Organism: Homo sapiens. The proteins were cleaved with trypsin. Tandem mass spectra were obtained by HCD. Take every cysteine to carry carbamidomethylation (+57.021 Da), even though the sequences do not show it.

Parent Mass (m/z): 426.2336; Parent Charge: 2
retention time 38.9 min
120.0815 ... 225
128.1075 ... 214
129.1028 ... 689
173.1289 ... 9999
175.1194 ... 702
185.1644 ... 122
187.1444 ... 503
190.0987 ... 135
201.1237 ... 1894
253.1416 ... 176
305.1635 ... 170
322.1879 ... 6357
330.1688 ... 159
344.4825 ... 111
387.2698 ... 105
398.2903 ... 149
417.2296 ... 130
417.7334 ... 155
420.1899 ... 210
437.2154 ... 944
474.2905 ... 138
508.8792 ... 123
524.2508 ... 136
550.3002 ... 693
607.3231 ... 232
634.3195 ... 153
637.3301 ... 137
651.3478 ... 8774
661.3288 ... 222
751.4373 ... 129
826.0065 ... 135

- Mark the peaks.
  175.1194,y(1) +R
322.1879,y(2) +F
437.2154,y(3) +D
550.3002,y(4) +L
651.3478,y(5) +T
201.1237,b(2) +TV
305.1635,y(2)-NH3
420.1899,y(3)-NH3
634.3195,y(5)-NH3
173.1289,a(2)
417.2296,p-H2O++
330.1688,int TLD
120.0815,F immonium

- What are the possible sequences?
  TVTLDFR
Certainty: 0.99

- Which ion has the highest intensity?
  The peak at m/z 173.1289 belongs to a(2), i.e. the first 2 residues (TV), charge 1+, minus CO.

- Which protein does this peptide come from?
  Histone-lysine N-methyltransferase SETD1B (SETD1B, Q9UPS6), residues 1569 to 1575.